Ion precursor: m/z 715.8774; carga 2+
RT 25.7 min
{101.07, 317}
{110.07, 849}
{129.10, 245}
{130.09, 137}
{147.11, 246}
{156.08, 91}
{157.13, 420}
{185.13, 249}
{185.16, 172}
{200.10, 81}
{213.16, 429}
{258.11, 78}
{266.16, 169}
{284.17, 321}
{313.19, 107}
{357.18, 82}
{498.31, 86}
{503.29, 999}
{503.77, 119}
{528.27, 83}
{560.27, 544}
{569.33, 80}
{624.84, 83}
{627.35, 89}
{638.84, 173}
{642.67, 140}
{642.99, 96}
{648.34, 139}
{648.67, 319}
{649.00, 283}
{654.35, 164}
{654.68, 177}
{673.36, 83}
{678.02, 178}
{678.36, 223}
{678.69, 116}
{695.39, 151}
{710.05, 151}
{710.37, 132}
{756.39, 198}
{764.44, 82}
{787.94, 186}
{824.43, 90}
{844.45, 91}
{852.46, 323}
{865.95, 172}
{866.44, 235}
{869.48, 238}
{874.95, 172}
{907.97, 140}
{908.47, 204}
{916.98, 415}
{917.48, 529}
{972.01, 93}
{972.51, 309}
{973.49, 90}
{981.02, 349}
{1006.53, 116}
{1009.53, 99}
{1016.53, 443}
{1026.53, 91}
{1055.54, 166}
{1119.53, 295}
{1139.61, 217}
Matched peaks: 129.10 -> y1-H2O+, 130.09 -> y1-NH3+, 147.11 -> y1+, 185.16 -> a2+, 213.16 -> b2+, 560.27 -> y9++, 1119.53 -> y9+
Top candidate: VLVPM[Oxidation]EDEIEIK
Assignment confidence: probable
Monoisotopic mass: 1429.7374 Da
Precursor error: +2.0 ppm
Share of listed intensity explained: 15%
Source protein: Transcription termination/antitermination protein NusG (nusG, A0A8S0W1Y4)
Observed mass: 1429.740 Da
Residues whose order the peaks leave open: V1-L2, P4-I11
Probable second peptide in the scan: LAQEEGERLLHLEETLHK (3+, m/z 715.72): 185.13 -> b2+, 284.17 -> y2+, 313.19 -> b3+, 498.31 -> y4+, 627.35 -> y5+, 756.39 -> y6+, 869.48 -> y7+, 1006.53 -> y8+, 1139.61 -> b10+

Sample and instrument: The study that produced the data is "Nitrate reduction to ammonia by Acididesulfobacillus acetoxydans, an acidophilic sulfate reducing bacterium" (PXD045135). Sample origin: Acididesulfobacillus acetoxydans. Recorded for this sample: strain: DSM 29876; material: cells; medium: anoxic basal medium with glycerol and yeast extract; time: mid-exponential phase; treatment: nitrate as electron acceptor (20 mM nitrate). The protein sample was treated with trypsin for digestion. Setup: Orbitrap Exploris 480, HCD.